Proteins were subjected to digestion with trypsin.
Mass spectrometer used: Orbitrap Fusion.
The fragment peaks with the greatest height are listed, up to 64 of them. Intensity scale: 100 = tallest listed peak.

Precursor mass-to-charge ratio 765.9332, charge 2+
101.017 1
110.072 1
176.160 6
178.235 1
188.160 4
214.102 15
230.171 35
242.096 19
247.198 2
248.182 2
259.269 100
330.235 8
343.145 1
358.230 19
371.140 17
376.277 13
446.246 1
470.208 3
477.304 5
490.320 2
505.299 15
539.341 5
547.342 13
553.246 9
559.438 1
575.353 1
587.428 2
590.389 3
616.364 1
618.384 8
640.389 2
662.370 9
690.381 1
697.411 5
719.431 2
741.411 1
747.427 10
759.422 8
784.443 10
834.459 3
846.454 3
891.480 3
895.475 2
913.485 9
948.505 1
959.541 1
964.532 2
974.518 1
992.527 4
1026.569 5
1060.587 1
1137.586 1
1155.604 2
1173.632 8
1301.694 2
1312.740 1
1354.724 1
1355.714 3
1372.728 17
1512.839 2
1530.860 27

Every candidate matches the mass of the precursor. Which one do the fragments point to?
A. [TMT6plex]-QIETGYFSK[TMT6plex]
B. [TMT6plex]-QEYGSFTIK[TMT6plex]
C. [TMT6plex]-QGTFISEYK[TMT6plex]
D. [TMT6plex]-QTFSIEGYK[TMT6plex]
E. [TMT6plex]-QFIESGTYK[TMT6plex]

E; [TMT6plex]-QFIESGTYK[TMT6plex].

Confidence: 99%
Ions assigned: 376.28: y1 +K[TMT6plex] | 539.34: y2 +Y | 640.39: y3 +T | 697.41: y4 +G | 784.44: y5 +S | 913.49: y6 +E | 1026.57: y7 +I | 1173.63: y8 +F | 358.23: b1 +[TMT6plex]-Q | 505.30: b2 +F | 618.38: b3 +I | 747.43: b4 +E | 834.46: b5 +S | 891.48: b6 +G | 992.53: b7 +T | 895.48: y6-H2O | 974.52: b7-H2O | 1137.59: b8-H2O | 330.24: a1 | 477.30: a2 | 590.39: a3 | 719.43: a4 | 964.53: a7 | 1530.86: parent | 230.17: whole tag